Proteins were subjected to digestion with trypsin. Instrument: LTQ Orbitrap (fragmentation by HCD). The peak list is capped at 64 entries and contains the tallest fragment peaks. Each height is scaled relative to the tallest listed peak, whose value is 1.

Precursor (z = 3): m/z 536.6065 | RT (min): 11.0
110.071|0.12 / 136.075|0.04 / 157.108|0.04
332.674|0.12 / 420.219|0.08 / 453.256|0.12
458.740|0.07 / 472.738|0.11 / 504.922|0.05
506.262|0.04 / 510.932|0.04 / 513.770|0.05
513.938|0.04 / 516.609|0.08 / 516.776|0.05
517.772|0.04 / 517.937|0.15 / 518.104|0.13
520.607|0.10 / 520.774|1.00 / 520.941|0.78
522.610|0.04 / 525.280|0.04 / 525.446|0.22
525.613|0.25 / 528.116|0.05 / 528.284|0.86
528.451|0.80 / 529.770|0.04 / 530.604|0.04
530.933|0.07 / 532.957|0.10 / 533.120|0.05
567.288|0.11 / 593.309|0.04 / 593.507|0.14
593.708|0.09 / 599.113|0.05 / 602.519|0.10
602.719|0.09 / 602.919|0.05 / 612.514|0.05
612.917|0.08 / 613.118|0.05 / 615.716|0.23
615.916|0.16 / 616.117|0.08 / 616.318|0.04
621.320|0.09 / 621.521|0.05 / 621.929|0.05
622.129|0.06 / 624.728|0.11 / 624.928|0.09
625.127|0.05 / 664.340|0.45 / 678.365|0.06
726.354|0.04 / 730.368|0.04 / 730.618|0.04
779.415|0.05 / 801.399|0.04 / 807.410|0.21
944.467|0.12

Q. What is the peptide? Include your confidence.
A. RPAQPQEHPFASSR [99%]

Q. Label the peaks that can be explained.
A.
y(4) 420.22
y(5) 567.29
y(6) 664.34
y(6)++ 332.67
y(7) 801.40
y(13)++ 726.35
b(4) 453.26
b(6) 678.37
b(7) 807.41
b(8) 944.47
b(8)++ 472.74
y(1)-H2O 157.11
a(7) 779.42
prec-H2O+++ 530.60
prec-NH3+++ 530.93
immonium H 110.07

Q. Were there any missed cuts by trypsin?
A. Zero missed sites.